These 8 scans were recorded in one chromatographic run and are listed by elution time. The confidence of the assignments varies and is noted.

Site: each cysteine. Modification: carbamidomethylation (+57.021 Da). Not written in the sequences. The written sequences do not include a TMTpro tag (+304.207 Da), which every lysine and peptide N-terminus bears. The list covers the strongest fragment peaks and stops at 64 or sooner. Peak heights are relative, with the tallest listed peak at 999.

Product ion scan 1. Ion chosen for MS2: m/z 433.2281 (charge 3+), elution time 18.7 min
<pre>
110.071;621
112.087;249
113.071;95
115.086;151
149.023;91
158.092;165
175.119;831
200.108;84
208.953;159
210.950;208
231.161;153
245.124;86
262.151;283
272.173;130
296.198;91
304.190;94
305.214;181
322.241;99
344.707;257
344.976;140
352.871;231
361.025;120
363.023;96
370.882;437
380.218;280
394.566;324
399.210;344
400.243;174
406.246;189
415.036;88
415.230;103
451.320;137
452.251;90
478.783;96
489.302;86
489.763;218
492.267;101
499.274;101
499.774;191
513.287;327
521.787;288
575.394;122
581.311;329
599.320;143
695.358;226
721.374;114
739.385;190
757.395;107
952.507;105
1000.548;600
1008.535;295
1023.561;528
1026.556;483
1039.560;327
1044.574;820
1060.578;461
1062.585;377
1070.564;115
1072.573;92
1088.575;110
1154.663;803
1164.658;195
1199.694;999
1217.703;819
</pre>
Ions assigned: 175.119 = y1 +R, 262.151 = y2 +S, 399.210 = y3 +H, 200.108 = y3++, 231.161 = b1++ +R, 158.092 = y1-NH3, 245.124 = y2-NH3, 581.311 = y5-H3PO4, 739.385 = y7-H3PO4, 344.707 = b4-H3PO4++, 110.071 = immonium H, 112.087 = immonium R-NH3, 305.214 = tag ion
Peptide: RGTS[+79.9663]LHSR
Probability: 70%
Competing matches: RGT[+79.9663]SLHSR (prob. 30%)
These differ only in where the modification sits.
Source protein: Transmembrane and coiled-coil domains protein 1 (Tmcc1, Q69ZZ6)
Precursor neutral mass: 1296.662 Da

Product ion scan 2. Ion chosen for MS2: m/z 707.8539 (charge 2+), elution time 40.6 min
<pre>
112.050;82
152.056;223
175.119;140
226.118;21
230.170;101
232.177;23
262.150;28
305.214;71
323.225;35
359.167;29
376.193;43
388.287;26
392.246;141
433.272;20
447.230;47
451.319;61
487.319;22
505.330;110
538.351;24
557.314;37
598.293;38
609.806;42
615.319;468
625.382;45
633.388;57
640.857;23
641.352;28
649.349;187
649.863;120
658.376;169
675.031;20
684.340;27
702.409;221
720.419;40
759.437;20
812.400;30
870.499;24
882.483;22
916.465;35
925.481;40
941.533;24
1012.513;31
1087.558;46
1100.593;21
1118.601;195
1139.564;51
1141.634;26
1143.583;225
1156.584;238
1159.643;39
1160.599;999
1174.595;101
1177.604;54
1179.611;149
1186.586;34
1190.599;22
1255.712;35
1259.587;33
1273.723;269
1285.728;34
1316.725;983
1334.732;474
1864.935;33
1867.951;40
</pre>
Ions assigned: 175.119 = y1 +R, 262.150 = y2 +S, 376.193 = y3 +N, 447.230 = y4 +A, 615.319 = y6 +PA, 392.246 = b1 +S, 505.330 = b2 +L, 633.388 = b3 +Q, 359.167 = y3-NH3, 598.293 = y6-NH3, 684.340 = y7-H3PO4, 812.400 = y8-H3PO4, 925.481 = y9-H3PO4, 487.319 = b2-H2O, 702.409 = b4-H3PO4, 870.499 = b6-H3PO4, 941.533 = b7-H3PO4, 305.214 = tag ion
Peptide: SLQS[+79.9663]PAANSR
Probability: 99%
Monoisotopic mass: 1413.6938 Da
Source protein: DNA excision repair protein ERCC-6-like (Ercc6l, Q8BHK9)
Precursor neutral mass: 1413.693 Da

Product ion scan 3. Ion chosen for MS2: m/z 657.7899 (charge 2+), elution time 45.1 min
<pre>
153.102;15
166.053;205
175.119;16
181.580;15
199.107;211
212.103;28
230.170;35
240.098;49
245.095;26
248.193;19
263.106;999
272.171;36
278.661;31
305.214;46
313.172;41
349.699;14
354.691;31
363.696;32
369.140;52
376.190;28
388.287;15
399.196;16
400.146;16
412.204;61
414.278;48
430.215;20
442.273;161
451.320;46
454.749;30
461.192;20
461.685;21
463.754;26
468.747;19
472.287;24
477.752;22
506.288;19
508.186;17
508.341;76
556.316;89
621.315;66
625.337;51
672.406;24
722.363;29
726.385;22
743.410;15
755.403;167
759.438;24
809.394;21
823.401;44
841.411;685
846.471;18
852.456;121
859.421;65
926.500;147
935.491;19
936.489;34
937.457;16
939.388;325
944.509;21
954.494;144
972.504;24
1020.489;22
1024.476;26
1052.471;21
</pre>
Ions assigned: 166.053 = y1 +M[+15.9949], 263.106 = y2 +P, 376.190 = y3 +L, 442.273 = b1 +H, 556.316 = b2 +N, 939.388 = b5 +S[+79.9663]TD, 1052.471 = b6 +L, 199.107 = y2-CH4SO, 245.095 = y2-H2O, 625.337 = b3-H3PO4, 726.385 = b4-H3PO4, 363.696 = b4-H3PO4++, 841.411 = b5-H3PO4, 461.192 = b5-H2O++, 461.685 = b5-NH3++, 954.494 = b6-H3PO4, 477.752 = b6-H3PO4++, 414.278 = a1, 1024.476 = a6, 305.214 = tag ion
Peptide: HNS[+79.9663]TDLPM[+15.9949]
Probability: 95%
Monoisotopic mass: 1313.5648 Da
Source protein: Fibroblast growth factor receptor substrate 2 (Frs2, Q8C180)
Precursor neutral mass: 1313.565 Da

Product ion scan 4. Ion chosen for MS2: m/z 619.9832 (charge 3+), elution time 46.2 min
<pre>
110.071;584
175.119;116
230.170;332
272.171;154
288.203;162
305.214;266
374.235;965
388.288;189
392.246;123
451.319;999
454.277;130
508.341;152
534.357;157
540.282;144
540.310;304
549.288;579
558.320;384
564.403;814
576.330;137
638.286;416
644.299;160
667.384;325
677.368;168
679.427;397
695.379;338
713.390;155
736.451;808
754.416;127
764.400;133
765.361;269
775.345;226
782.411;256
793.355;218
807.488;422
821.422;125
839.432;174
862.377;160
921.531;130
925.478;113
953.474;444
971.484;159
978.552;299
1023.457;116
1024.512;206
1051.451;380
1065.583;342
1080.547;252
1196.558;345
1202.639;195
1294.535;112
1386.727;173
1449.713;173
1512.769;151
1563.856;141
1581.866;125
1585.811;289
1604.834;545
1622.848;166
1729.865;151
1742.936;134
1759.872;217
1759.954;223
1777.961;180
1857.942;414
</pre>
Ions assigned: 451.319 = y1 +K, 564.403 = y2 +L, 679.427 = y3 +D, 736.451 = y4 +G, 807.488 = y5 +A, 921.531 = y6 +N, 978.552 = y7 +G, 1065.583 = y8 +S, 1202.639 = y9 +H, 1386.727 = y11 +PS, 793.355 = b4, 1051.451 = b7 +SGN, 1294.535 = b10 +AGD, 558.320 = b3-H3PO4, 638.286 = b3-H2O, 695.379 = b4-H3PO4, 775.345 = b4-H2O, 782.411 = b5-H3PO4, 862.377 = b5-H2O, 839.432 = b6-H3PO4, 953.474 = b7-H3PO4, 1024.512 = b8-H3PO4, 1196.558 = b10-H3PO4, 765.361 = a4, 1023.457 = a7, 1857.942 = prec, 110.071 = immonium H, 305.214 = tag ion
Peptide: S[+79.9663]PSHSGNAGDLK
Probability: 95%
Monoisotopic mass: 1856.9279 Da
Source protein: Protein bicaudal C homolog 1 (Bicc1, Q99MQ1)
Precursor neutral mass: 1856.928 Da

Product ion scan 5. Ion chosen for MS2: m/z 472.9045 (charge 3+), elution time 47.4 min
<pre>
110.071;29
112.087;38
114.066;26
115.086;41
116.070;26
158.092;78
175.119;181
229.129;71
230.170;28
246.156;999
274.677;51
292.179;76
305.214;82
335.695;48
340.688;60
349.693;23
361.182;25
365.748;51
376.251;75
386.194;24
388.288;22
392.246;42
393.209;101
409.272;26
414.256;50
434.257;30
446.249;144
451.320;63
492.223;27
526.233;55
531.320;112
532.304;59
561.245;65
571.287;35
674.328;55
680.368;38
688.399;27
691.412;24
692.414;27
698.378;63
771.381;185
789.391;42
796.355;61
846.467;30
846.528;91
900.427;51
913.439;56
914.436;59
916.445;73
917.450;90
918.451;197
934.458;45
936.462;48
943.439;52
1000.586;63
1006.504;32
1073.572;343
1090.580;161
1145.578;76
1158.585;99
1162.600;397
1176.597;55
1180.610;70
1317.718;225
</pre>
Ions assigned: 175.119 = y1 +R, 246.156 = y2 +A, 361.182 = y3 +D, 492.223 = y4 +M, 392.246 = b1 +S, 274.677 = b2++ +R, 158.092 = y1-NH3, 229.129 = y2-NH3, 561.245 = y5-H3PO4, 674.328 = y6-H3PO4, 771.381 = y7-H3PO4, 386.194 = y7-H3PO4++, 531.320 = b2-NH3, 414.256 = b5-H3PO4++, 1073.572 = b7-H3PO4, 112.087 = immonium R-NH3, 305.214 = tag ion
Peptide: SRPLS[+79.9663]MDAR
Probability: 99%
Monoisotopic mass: 1415.6917 Da
Source protein: Serine/threonine-protein kinase 10 (Stk10, O55098)
Precursor neutral mass: 1415.692 Da

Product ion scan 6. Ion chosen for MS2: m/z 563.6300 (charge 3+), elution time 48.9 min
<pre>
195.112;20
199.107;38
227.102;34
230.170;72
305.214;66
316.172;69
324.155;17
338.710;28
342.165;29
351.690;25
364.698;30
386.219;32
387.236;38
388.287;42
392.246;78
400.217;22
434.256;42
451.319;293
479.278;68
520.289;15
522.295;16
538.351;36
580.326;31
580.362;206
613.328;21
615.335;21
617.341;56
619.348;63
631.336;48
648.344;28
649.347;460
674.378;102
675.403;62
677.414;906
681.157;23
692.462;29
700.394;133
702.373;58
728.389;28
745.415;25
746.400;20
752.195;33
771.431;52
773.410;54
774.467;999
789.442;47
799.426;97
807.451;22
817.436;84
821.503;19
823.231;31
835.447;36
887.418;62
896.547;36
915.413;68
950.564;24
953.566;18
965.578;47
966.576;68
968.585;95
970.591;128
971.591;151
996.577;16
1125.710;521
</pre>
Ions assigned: 451.319 = y1 +K, 580.362 = y2 +E, 677.414 = y3 +P, 774.467 = y4 +P, 392.246 = b1 +S, 479.278 = b2 +S, 580.326 = b3 +T, 915.413 = b6 +S[+79.9663]PA, 649.347 = b4-H3PO4, 746.400 = b5-H3PO4, 817.436 = b6-H3PO4, 887.418 = a6, 195.112 = int PP, 199.107 = int PE-CO, 227.102 = int PE, 324.155 = int PPE, 305.214 = tag ion
Peptide: SSTS[+79.9663]PAPPEK
Probability: 98%
Monoisotopic mass: 1687.8679 Da
Source protein: Transcription factor Sp7 (Sp7, Q8VI67)
Precursor neutral mass: 1687.868 Da

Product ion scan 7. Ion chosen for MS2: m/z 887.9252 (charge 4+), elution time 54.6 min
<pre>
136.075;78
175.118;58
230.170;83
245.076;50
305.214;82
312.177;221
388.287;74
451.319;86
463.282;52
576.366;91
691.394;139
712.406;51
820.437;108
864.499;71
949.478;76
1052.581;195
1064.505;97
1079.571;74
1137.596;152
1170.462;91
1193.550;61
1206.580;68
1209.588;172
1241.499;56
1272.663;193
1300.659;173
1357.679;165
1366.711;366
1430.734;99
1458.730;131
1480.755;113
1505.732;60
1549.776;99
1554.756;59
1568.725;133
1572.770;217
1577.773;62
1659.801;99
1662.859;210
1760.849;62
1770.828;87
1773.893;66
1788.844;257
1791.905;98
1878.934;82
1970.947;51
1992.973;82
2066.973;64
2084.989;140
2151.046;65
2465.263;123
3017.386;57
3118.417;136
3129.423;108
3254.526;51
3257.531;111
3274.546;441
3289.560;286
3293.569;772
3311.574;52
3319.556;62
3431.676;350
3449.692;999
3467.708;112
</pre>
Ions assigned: 451.319 = y1 +K, 1366.711 = y9, 1480.755 = y10 +N, 1760.849 = y12 +LS[+79.9663], 1137.596 = b8, 1300.659 = b9 +Y, 1357.679 = b10 +G, 1458.730 = b11 +T, 1572.770 = b12 +N, 1659.801 = b13 +S, 1788.844 = b14 +E, 1549.776 = y11-H3PO4, 1662.859 = y12-H3PO4, 1791.905 = y13-H3PO4, 1878.934 = y14-H3PO4, 1992.973 = y15-H3PO4, 2151.046 = y17-H3PO4, 712.406 = b4-NH3, 1554.756 = b12-H2O, 1770.828 = b14-H2O, 1970.947 = b16-H3PO4, 2084.989 = b17-H3PO4, 1272.663 = a9, 1430.734 = a11, 136.075 = immonium Y, 305.214 = tag ion
Peptide: RGPNYTSGYGTNSELS[+79.9663]NPSETESERK
Probability: 90%
Monoisotopic mass: 3547.6713 Da
Source protein: RNA-binding protein FXR1 (Fxr1, Q61584)
Precursor neutral mass: 3547.672 Da

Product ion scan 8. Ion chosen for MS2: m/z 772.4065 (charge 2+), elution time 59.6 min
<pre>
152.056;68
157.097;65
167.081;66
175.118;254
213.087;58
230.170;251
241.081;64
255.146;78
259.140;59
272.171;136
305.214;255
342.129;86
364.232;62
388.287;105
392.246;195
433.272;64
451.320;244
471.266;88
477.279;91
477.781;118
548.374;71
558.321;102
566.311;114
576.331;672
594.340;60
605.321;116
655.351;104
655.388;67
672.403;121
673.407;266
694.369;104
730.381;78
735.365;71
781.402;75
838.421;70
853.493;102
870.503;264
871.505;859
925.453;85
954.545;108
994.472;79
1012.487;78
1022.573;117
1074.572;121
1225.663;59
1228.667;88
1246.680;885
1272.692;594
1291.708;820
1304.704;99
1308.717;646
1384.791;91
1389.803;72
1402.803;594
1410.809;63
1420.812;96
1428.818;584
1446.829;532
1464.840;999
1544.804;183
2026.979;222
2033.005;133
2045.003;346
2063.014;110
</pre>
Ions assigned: 175.118 = y1 +R, 672.403 = y6, 870.503 = y8 +PT, 392.246 = b1 +S, 259.140 = y2-NH3, 558.321 = y5-NH3, 655.388 = y6-NH3, 853.493 = y8-NH3, 477.279 = y9-H3PO4++, 576.331 = b3-H3PO4, 305.214 = tag ion
Peptide: STT[+79.9663]PTPSVITR
Probability: 75%
Competing matches: ST[+79.9663]TPTPSVITR (prob. 10%)
These differ only in where the modification sits.
Source protein: Zinc finger protein 516 (Znf516, Q7TSH3)
Precursor neutral mass: 1542.798 Da

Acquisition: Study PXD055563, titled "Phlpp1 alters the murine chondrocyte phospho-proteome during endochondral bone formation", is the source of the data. The material is from Mus musculus. Cell lysis in SDS/TEAB, S-trap trypsin digestion, TMTpro labelling, basic pH fractionation into 12 concatenated fractions; part analysed as total proteome, rest Fe-NTA phosphopeptide enriched; nanoLC C18 120 min gradient, Orbitrap Eclipse DDA. Sample details: material: chondrocytes; extract: phosphopeptide enriched (Fe-NTA); fraction: 04. Digest: trypsin.